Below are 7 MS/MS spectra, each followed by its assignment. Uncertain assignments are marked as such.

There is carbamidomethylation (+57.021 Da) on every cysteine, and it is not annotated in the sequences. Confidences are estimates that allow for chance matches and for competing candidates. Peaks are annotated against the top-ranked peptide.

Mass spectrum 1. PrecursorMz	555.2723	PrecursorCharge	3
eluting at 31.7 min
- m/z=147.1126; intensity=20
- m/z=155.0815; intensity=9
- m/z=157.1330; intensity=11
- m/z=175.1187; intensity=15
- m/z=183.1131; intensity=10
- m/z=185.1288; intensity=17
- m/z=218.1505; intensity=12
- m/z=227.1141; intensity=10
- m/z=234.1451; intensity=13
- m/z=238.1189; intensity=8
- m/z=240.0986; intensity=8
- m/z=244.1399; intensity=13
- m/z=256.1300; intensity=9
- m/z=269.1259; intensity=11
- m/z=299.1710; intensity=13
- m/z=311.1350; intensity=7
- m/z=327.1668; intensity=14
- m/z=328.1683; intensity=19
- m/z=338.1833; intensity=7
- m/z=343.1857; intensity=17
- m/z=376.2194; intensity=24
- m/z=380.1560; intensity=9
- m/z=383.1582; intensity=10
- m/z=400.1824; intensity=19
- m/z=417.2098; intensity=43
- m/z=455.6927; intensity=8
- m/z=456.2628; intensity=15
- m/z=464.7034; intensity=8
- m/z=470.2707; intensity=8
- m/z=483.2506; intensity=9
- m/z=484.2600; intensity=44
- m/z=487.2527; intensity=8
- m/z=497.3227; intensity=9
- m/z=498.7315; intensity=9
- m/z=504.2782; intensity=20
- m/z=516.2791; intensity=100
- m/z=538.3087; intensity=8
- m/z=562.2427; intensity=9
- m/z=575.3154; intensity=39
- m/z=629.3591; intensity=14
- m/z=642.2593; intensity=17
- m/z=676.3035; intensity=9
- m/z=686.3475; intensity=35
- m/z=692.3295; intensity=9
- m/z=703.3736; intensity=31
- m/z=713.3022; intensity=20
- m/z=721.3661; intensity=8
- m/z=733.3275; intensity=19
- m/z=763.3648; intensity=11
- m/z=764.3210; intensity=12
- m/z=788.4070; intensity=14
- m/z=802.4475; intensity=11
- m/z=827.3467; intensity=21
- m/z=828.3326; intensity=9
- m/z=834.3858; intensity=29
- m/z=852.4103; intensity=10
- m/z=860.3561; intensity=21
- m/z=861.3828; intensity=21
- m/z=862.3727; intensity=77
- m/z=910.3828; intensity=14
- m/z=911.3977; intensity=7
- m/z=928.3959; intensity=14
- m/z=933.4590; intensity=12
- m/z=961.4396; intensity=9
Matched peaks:
y1 147.11
y2 218.15
b2-NH3 227.11
b2 244.14
internal VQA 299.17
y7-H2O^2 343.19
y4 376.22
y5-NH3 487.25
y5 504.28
y6 575.32
b5 676.30
y7-NH3 686.35
y7 703.37
b6 733.33
y8 802.45
b7 862.37
b8 961.44
Peptide matches:
1. SRW[Oxidation]ETGEVQAQSAAK 70%
Observed mass: 1662.795 Da

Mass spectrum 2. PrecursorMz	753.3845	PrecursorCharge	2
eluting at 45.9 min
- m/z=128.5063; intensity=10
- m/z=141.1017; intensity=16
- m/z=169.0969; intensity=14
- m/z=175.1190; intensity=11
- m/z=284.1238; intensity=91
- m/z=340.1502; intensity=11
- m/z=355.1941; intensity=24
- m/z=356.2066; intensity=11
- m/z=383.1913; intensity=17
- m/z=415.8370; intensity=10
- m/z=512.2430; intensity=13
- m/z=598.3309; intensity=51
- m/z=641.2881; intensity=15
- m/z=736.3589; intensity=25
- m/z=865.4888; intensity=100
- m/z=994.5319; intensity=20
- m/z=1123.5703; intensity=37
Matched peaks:
a2 141.10
b2 169.10
y1 175.12
b3 284.12
b4 383.19
y5 598.33
y8 865.49
y9 994.53
y10 1123.57
Peptide matches:
1. PADVEEPAVPQTPR 99%
Matched intensity: 75%; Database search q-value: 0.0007; Observed mass: 1504.754 Da

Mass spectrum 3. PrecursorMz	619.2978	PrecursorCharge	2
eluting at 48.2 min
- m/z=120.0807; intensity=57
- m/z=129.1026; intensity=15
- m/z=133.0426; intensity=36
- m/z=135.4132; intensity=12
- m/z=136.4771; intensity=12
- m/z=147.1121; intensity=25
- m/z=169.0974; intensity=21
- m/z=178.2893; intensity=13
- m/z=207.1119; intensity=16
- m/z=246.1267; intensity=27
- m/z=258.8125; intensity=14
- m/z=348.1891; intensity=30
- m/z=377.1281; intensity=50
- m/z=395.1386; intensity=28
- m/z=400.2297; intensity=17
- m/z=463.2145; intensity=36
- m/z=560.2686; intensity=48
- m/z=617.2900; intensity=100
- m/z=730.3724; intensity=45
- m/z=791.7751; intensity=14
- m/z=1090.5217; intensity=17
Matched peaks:
imm(F) 120.08
y1-H2O 129.10
imm(C(cam)) 133.04
y1 147.11
a2 207.11
y4 348.19
b3-H2O 377.13
b3 395.14
y5 463.21
y6 560.27
y7 617.29
y8 730.37
y11 1090.52
Peptide matches:
1. FSCIIGPN[Deamidated]GSGK 98%
Matched intensity: 79%; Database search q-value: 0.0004; Observed mass: 1236.581 Da

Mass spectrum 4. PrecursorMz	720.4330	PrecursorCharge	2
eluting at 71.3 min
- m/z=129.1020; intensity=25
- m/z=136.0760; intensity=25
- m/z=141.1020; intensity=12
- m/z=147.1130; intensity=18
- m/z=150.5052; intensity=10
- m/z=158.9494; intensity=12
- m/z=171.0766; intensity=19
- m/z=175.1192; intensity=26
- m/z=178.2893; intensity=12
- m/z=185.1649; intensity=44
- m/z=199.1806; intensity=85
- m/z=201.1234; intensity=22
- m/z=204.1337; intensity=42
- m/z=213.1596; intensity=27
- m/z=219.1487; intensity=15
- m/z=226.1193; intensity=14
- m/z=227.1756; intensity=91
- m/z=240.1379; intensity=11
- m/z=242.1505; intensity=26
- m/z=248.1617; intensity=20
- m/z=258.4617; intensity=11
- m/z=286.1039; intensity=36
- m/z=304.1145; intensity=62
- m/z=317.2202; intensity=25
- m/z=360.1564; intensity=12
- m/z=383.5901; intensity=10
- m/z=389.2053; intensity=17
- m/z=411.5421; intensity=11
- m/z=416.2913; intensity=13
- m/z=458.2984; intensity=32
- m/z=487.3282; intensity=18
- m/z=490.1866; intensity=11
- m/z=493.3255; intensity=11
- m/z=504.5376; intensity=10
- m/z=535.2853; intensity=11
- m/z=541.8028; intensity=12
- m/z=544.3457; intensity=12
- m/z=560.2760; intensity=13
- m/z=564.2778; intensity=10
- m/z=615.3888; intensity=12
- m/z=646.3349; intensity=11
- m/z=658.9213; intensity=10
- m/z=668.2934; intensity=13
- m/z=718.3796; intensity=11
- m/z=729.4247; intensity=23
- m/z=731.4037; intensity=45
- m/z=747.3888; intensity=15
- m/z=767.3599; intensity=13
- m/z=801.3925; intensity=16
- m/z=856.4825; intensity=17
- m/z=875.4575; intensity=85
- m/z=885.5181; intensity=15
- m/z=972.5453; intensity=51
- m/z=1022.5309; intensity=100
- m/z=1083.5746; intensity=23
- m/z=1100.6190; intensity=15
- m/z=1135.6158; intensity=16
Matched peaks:
y1-H2O 129.10
y1 147.11
a2 199.18
y2 204.13
b2 227.18
y3 317.22
y4 416.29
y5 487.33
y11-H2O^2 541.80
y6 544.35
y7 615.39
y8 729.42
y9 885.52
y10 972.55
y11-NH3 1083.57
y11 1100.62
Peptide matches:
1. ILLQSK[Formyl]NAGAVIGK 90%
Matched intensity: 35%; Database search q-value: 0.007; Observed mass: 1438.851 Da

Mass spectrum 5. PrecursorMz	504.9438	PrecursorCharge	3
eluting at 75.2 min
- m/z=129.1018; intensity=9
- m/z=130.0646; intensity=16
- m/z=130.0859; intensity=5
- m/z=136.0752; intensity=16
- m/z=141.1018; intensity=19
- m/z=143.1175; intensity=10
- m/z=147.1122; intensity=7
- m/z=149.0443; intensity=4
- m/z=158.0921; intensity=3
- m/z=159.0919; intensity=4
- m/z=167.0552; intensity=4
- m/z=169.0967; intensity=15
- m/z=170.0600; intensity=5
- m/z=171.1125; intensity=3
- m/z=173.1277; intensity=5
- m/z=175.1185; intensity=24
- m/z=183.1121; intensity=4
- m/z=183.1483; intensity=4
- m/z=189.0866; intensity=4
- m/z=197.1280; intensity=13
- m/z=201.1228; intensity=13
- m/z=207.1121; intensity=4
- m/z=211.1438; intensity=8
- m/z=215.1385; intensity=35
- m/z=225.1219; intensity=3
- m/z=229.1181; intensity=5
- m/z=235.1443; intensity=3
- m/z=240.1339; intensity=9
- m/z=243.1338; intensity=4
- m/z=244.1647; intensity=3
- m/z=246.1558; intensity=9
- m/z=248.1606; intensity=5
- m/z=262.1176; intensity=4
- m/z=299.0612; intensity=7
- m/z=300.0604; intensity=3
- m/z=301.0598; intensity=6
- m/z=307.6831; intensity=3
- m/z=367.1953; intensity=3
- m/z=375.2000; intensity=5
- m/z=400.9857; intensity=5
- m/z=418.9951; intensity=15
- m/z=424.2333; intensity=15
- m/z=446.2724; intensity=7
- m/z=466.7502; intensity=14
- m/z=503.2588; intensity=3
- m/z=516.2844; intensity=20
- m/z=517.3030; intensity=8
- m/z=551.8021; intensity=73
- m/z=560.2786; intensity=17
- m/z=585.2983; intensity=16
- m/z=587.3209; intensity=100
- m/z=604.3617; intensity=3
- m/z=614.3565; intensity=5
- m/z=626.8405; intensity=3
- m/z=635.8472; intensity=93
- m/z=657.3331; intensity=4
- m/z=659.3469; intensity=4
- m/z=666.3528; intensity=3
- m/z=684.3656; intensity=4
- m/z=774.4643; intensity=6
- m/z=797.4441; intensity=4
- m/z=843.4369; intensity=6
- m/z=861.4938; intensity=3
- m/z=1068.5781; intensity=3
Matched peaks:
y1-H2O 129.10
y1-NH3 130.09
y1 147.11
y3^2 171.11
b2-NH3 225.12
y4^2 235.14
y2 244.16
y12^3 424.23
y11^2 587.32
y12-H2O^2 626.84
y12^2 635.85
y10-H2O 1068.58
Peptide matches:
1. QLPSARTSTTQPPK as its M+1 isotope 45%
Observed mass: 1511.810 Da (M+1 peak)

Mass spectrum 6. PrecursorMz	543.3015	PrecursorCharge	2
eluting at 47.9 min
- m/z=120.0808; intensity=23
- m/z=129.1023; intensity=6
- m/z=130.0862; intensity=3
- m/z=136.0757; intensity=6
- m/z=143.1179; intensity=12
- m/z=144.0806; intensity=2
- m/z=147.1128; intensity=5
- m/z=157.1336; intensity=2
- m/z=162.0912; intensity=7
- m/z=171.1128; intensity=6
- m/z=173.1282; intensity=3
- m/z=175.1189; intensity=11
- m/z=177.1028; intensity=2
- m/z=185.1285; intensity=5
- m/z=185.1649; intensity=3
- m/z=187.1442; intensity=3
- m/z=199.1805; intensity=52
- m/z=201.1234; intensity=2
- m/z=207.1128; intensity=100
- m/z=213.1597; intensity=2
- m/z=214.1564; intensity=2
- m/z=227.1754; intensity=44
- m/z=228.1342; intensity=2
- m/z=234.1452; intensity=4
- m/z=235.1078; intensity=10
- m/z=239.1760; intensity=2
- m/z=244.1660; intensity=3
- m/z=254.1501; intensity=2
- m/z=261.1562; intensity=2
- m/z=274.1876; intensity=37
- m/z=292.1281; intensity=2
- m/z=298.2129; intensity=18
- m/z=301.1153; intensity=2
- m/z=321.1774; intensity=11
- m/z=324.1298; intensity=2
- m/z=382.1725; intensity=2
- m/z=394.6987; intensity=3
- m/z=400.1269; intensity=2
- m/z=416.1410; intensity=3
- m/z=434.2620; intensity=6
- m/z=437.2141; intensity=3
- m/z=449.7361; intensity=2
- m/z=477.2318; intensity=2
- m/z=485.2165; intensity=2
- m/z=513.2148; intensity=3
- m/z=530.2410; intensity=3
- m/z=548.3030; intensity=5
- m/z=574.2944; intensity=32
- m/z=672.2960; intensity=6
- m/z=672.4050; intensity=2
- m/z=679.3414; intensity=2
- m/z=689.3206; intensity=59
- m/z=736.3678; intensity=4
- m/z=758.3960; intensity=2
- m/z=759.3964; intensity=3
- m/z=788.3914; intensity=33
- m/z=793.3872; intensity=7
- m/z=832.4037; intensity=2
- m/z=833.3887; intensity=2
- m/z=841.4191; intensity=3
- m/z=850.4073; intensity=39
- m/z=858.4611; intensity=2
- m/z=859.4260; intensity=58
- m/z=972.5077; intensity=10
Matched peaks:
internal AV-CO 143.12
internal LA-CO 157.13
internal AV 171.11
y1 175.12
internal LA 185.13
a2 199.18
b2 227.18
y2 274.19
b3 298.21
internal N[Deamidated]GQ 301.12
y7^2 394.70
internal N[Deamidated]GQD 416.14
y5 574.29
y6-NH3 672.30
y6 689.32
y7 788.39
y8-H2O 841.42
y8 859.43
y9 972.51
Peptide matches:
1. ILAVN[Deamidated]GQDVR 99%
Matched intensity: 57%; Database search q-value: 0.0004; Observed mass: 1084.588 Da

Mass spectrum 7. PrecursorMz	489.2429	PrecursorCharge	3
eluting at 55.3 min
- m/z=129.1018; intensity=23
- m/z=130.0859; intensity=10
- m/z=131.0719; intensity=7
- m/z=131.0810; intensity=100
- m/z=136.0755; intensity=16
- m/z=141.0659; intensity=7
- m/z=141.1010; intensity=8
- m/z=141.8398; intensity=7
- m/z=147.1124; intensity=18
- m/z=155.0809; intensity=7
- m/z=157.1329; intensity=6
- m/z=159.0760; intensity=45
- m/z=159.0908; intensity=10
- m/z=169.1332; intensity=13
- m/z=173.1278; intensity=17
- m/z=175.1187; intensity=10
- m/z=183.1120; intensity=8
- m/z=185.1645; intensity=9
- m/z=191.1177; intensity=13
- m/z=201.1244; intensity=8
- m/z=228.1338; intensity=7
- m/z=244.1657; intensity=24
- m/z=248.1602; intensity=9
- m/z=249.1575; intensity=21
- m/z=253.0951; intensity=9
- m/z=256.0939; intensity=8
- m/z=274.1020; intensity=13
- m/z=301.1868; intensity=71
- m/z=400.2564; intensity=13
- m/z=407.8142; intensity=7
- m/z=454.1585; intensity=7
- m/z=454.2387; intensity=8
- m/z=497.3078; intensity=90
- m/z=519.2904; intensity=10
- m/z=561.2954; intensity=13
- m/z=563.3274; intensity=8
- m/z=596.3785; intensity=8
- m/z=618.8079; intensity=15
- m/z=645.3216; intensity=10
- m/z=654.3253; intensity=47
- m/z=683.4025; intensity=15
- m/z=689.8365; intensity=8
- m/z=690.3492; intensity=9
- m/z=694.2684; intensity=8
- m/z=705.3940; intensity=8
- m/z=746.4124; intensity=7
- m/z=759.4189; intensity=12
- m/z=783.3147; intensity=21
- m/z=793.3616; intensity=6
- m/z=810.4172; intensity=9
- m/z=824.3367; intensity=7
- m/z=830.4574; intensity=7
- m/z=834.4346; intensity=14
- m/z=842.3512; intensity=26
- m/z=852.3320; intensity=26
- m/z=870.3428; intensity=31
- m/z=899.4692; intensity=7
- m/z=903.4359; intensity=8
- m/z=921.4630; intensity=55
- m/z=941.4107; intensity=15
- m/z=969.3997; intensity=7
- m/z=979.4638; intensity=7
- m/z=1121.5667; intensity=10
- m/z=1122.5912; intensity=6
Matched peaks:
y1-H2O 129.10
y1-NH3 130.09
a2 131.08
b2-H2O 141.07
y1 147.11
internal GP 155.08
b2 159.08
internal SI-CO 173.13
internal SI-H2O 183.11
internal SI 201.12
y2 244.17
y5^2 249.16
internal ADS-H2O 256.09
internal ADS 274.10
y3 301.19
y4 400.26
y5 497.31
y11^2 561.30
y6 596.38
y12^2 618.81
y13-H2O^2 645.32
y13^2 654.33
y7 683.40
y14^2 689.84
b8 783.31
y8 834.43
a9 842.35
b9-H2O 852.33
b9 870.34
y9 921.46
y11 1121.57
Peptide matches:
1. SAADSISESVPVGPK + a sodium ion in place of a proton (+21.982 Da) (site open) 90%
Observed mass: 1464.707 Da

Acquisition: Species: Homo sapiens. The sample: strain: OSU-CLL; material: cells; treatment: alkyne-tagged analog 19; time: 2 h; extract: click-chemistry biotin azide streptavidin pull-down, tryptic digest. Peptides were generated by digestion with trypsin. These are HCD spectra acquired on Orbitrap Fusion Lumos.